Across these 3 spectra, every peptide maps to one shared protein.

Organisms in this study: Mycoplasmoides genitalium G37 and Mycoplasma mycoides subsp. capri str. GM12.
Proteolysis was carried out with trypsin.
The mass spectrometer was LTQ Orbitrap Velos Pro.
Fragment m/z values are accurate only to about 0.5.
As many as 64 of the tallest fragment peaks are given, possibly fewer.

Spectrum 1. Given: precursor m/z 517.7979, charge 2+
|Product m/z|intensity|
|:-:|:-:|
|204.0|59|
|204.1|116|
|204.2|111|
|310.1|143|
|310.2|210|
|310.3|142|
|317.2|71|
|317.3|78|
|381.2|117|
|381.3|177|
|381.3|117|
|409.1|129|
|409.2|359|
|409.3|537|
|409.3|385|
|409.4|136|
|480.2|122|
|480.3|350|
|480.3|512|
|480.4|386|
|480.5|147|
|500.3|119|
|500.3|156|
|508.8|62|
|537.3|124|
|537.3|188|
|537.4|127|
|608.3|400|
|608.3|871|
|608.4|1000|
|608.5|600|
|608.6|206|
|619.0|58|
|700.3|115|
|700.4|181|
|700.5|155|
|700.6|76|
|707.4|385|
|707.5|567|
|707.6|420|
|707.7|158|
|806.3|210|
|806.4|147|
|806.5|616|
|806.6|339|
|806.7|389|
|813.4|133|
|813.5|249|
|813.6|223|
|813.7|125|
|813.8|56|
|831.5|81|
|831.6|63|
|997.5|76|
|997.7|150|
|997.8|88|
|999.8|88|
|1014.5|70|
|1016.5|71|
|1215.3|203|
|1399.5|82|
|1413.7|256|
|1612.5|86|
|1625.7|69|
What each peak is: {"y2": 204.1, "y3": 317.3, "y4": 480.3, "y5": 608.4, "y6": 707.5, "y7": 806.5, "b7": 831.5, "b3-H2O": 310.2, "b4-H2O": 409.3, "b5-H2O": 537.3, "b6-H2O": 700.4, "b7-H2O": 813.5, "precursor-H2O^2+": 508.8}
Call: EVVVQYLGK (very high, 99%)

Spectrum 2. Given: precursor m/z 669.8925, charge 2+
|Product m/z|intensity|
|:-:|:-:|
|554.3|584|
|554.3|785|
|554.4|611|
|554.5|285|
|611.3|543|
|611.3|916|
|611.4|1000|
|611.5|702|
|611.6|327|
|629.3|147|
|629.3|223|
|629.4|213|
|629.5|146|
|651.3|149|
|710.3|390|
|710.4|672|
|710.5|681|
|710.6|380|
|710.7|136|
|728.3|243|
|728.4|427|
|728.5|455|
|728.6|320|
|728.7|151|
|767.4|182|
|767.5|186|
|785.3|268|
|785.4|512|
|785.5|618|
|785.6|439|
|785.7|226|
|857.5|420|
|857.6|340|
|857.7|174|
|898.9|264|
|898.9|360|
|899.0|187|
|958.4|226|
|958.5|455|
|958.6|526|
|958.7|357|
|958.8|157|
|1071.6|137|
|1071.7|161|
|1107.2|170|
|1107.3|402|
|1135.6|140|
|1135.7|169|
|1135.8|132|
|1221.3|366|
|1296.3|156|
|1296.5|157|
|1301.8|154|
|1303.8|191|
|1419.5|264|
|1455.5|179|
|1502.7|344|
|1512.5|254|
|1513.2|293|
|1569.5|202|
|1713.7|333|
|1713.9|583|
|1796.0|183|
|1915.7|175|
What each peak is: {"y6": 554.3, "y7": 611.4, "y8": 710.5, "y9": 857.5, "y10": 958.6, "y11": 1071.7, "b6": 629.3, "b7": 728.5, "b8": 785.5, "b12": 1135.7, "b8-H2O": 767.5}
Call: GPIITFVGPPGVGK (very high, 99%)

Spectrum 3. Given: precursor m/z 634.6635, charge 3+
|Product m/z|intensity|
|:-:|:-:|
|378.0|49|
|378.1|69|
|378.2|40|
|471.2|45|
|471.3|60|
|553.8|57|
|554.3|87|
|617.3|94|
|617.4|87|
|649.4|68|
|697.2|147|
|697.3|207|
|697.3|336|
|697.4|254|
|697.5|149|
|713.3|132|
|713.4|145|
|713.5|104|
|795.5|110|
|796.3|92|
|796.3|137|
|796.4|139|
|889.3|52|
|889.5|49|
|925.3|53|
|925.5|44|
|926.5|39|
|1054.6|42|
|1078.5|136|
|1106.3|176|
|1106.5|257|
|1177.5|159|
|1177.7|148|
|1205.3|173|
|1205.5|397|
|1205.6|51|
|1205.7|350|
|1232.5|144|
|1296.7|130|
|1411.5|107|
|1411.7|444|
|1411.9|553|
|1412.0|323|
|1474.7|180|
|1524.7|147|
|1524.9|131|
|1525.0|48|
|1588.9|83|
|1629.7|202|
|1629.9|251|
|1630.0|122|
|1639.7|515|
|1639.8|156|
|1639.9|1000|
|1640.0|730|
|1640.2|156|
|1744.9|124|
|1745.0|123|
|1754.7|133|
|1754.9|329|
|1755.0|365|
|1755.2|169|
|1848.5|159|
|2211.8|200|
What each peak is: {"y5": 471.3, "y7": 697.3, "y8": 796.4, "y12": 1296.7, "y13": 1411.9, "y14": 1524.7, "y15": 1639.9, "y16": 1755.0, "b3": 378.1, "b9": 1106.5, "b10": 1205.5}
Call: FDDIDIHIHVPEGAVPK (very high, 99%)

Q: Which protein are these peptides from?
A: Lon protease (lon, Q6MTF4, Mycoplasma mycoides).

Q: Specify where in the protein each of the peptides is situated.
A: GPIITFVGPPGVGK (369-382), EVVVQYLGK (593-601), FDDIDIHIHVPEGAVPK (679-695).

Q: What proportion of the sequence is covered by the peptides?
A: 40 of 796 residues (5%).